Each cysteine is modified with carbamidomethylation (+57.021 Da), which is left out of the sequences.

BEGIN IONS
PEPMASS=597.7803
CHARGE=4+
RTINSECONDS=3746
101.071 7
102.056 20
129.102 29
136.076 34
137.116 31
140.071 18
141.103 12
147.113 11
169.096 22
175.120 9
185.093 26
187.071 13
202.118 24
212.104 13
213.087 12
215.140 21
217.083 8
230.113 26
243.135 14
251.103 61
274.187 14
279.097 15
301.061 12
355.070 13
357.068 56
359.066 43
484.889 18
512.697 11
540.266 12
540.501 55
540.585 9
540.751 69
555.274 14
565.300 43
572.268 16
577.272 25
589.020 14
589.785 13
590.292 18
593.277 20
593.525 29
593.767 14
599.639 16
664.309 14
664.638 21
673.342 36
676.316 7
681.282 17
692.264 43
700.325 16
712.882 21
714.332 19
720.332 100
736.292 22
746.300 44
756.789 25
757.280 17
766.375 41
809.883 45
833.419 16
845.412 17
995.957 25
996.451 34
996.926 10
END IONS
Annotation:
y1 +R 175.120
y8 833.419
y11(2+) +PAK 565.300
y13(2+) +SE 673.342
y15(2+) +GE 766.375
y16(2+) +S 809.883
y16(3+) 540.266
y17(2+) +A 845.412
y20(2+) +DGE 995.957
y20(3+) 664.309
y22(3+) +PA 720.332
y22(4+) 540.501
b2 +QT 230.113
b2-H2O 212.104
b2-NH3 213.087
b7-H2O 681.282
a1 101.071
a2 202.118
parent-H2O(4+) 593.277
parent-NH3(4+) 593.525
Imm-E 102.056
y22(4+) iso1 540.751
y20(3+) iso1 664.638
y20(2+) iso1 996.451
Candidates: {"QTPADGEASGESEPAKGSEEAKGR": "fairly high"}
Calculated mass: 2387.0837 Da | Precursor error: +3.5 ppm | Observed mass: 2387.092 Da | Order not fixed by the main ion series: Q1-T2, P3-A4, D5-E7, G10-E11, S12-E13, P14-K16, G17-G23

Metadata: The sample is from Homo sapiens. Sample details: material: FFPE prostate tissue; extract: whole cell protein extract; method: super-SILAC spike-in, SAX fractionation, Q Exactive. The protease here was trypsin. Fragmentation method: HCD.